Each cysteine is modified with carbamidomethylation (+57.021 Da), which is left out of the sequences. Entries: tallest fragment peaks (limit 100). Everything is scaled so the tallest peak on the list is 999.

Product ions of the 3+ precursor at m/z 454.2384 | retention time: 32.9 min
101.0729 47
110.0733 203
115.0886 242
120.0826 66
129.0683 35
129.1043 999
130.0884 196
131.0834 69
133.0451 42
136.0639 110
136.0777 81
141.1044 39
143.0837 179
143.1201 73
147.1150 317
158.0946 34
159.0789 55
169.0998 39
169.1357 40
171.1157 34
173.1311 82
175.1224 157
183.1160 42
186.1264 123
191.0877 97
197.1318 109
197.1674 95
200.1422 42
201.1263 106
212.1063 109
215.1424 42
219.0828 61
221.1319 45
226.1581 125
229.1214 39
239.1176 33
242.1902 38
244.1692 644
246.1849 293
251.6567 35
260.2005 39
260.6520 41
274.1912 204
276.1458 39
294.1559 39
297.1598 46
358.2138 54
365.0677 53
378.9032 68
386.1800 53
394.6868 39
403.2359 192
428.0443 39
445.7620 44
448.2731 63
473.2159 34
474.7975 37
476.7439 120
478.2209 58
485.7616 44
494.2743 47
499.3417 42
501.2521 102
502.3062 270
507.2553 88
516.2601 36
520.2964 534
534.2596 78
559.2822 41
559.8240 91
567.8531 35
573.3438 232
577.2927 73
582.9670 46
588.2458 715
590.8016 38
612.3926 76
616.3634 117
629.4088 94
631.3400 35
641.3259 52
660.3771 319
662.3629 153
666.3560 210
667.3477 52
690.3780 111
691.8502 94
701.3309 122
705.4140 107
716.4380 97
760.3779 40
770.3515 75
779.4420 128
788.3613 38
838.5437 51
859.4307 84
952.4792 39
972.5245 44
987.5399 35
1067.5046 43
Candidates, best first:
1) RNDSDISAVEVR | secure, 99%
Mods: none
Chemical formula: C54H93N19O22
Calculated monoisotopic mass: 1359.6743 Da
Intensity explained: 22%
Backbone bonds with an ion: 9 of 11
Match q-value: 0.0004
Observed mass: 1359.693 Da
Fragment annotation: 175.1224 y(1) | 274.1912 y(2) | 403.2359 y(3) | 502.3062 y(4) | 251.6567 y(4)(2+) | 573.3438 y(5) | 660.3771 y(6) | 386.1800 b(3) | 473.2159 b(4) | 588.2458 b(5) | 701.3309 b(6) | 788.3613 b(7) | 394.6868 b(7)(2+) | 158.0946 y(1)-17 | 770.3515 b(7)-18

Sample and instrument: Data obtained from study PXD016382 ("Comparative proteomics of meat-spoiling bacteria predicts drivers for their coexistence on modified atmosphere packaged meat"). Experimental condition: material: bacterial cells; medium: meat simulation medium; time: exponential growth phase. Enzyme: trypsin. Spectra were recorded on Q Exactive HF-X using HCD fragmentation.